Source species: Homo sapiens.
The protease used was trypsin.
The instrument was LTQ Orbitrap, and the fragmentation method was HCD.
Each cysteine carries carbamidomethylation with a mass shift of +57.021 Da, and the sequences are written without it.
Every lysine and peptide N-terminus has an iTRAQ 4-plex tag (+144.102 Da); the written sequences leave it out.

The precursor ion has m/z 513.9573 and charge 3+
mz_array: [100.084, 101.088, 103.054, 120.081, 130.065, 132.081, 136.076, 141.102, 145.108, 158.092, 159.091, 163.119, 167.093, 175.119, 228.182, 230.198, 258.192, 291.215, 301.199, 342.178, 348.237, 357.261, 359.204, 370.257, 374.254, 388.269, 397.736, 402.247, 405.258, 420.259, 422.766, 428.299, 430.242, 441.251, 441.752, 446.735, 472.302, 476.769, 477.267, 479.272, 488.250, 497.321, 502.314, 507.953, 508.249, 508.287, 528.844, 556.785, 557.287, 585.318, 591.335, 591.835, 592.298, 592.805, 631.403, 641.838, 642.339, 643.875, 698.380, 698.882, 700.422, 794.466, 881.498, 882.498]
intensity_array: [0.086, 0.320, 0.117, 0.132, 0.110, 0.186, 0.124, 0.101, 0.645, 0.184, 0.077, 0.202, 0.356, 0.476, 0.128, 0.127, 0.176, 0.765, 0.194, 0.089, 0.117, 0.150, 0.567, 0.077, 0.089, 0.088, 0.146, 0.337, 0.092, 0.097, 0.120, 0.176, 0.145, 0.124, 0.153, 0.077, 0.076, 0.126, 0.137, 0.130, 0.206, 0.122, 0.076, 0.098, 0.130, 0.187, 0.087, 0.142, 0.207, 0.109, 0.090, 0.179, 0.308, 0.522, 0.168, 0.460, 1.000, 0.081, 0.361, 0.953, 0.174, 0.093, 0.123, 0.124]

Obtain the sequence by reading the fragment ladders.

Precursor neutral mass is 1538.850 Da (m/z 513.9573, charge state 3+).

y ions: C-terminus first, starting mass water plus a proton (19.018):
y1 175.119: +156.101 = R
y3 359.204: +184.085 = tentatively P + S, order unknown
y4 631.403: +272.199 = K(+144.10)
y5 794.466: +163.063 = Y
y6 881.498: +87.032 = S
Interval from the last y ion to the full peptide (MH+): 658.36 = a gap, left open

The b series goes from the N-terminus, and its starting value is a proton (1.007):
b1 258.192: +257.185 = L/I with the terminal +144.10
b2 357.261: +99.069 = V
b3 428.299: +71.038 = A

b 428.299 plus y 881.498 differs from the neutral mass plus two protons by 231.07 = tentatively A + C(+57.02), order unknown

These singly charged ions give only part of the sequence: LVA[231.07 Da]SYK[184.085 Da]R. L stands for leucine or isoleucine, which have the same mass.

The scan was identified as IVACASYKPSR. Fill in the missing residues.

231.07 Da is C(cam)A, whose residues add up to 231.068.
184.085 Da is PS, whose residues add up to 184.085.
Its calculated mass is 1538.848 Da, and the precursor gives 1538.850.

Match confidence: secure, 99%
Fragment annotation: 136.076 Y immonium; 145.108 intact tag; 158.092 y1-NH3; 175.119 y1; 230.198 a1; 258.192 b1; 342.178 y3-NH3; 357.261 b2; 359.204 y3; 397.736 y5^2; 428.299 b3; 441.251 y6^2; 476.769 y7^2; 477.267 y7^2+i; 507.953 prec-H2O^3; 508.287 prec-NH3^3; 556.785 y8^2; 591.335 b8^2; 592.298 y9^2; 631.403 y4; 641.838 y10^2; 794.466 y5; 881.498 y6; 882.498 y6+i